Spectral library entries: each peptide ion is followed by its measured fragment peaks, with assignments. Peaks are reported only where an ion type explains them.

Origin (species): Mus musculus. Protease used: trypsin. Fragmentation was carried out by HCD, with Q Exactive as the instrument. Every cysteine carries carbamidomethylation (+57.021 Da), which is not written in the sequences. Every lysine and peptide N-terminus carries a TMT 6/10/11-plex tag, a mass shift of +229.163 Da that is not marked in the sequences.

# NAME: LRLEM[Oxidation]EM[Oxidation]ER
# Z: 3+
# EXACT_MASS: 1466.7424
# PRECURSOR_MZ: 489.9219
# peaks
1) 102.055|402 "imm. E"
2) 112.087|176 "imm. R-NH3"
3) 158.092|232 "y1-NH3"
4) 175.119|999 "y1"
5) 230.170|644 "whole tag"
6) 250.181|351 "b2(2+)"
7) 286.151|89 "y2-H2O"
8) 304.161|96 "y2"
9) 315.260|91 "a1"
10) 343.254|172 "b1"
11) 371.245|289 "b4(2+)"
12) 387.199|295 "y3-CH4SO"
13) 468.589|280 "p-CH4SO(3+)"
14) 482.329|499 "b2-NH3"
15) 516.241|168 "y4-CH4SO"
16) 595.413|318 "b3-NH3"
17) 724.456|153 "b4-NH3"
Reliability: high, 99%

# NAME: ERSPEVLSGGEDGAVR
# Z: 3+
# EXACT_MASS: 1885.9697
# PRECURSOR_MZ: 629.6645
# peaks
1) 102.056|135 "imm. E"
2) 112.087|103 "imm. R-NH3"
3) 158.093|191 "y1-NH3"
4) 175.119|812 "y1"
5) 227.103|144 "internal PE"
6) 230.170|930 "whole tag"
7) 257.161|101 "y2-NH3"
8) 258.161|209 "b2(2+)"
9) 359.213|139 "b1"
10) 402.246|999 "y4"
11) 414.725|855 "b5(2+)"
12) 464.260|249 "b6(2+)"
13) 517.274|167 "y5"
14) 520.802|179 "b7(2+)"
15) 585.320|215 "b3-NH3"
16) 612.327|85 "b10-H2O(2+)"
17) 621.341|284 "b10(2+)"
18) 685.858|91 "b11(2+)"
19) 686.362|113 "b11(2+) isotope"
20) 703.337|104 "y7"
21) 743.375|271 "b12(2+)"
22) 760.354|180 "y8"
23) 771.886|200 "b13(2+)"
24) 811.415|236 "b5-NH3"
25) 828.445|177 "b5"
26) 847.390|406 "y9"
27) 927.513|92 "b6"
28) 960.471|152 "y10"
Reliability: high, 99%

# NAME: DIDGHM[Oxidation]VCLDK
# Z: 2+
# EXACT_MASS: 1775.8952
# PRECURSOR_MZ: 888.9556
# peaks
1) 110.072|82 "imm. H"
2) 230.170|777 "whole tag"
3) 345.197|580 "b1"
4) 359.249|38 "y1-NH3"
5) 376.276|999 "y1"
6) 430.287|115 "a2"
7) 458.281|159 "b2"
8) 491.303|138 "y2"
9) 573.309|791 "b3"
10) 604.387|108 "y3"
11) 630.330|185 "b4"
12) 739.394|237 "a5"
13) 764.419|166 "y4"
14) 767.391|134 "b5"
15) 850.427|124 "b6-CH4SO"
16) 856.955|252 "p-CH4SO(2+)"
17) 857.457|492 "p-CH4SO(2+) isotope"
18) 863.487|125 "y5"
19) 914.422|16 "b6"
20) 946.524|207 "y6-CH4SO"
21) 949.500|42 "b7-CH4SO"
22) 1140.604|117 "y8-CH4SO"
23) 1337.637|67 "b10-CH4SO"
24) 1338.644|75 "b10-CH4SO isotope"
Reliability: high, 99%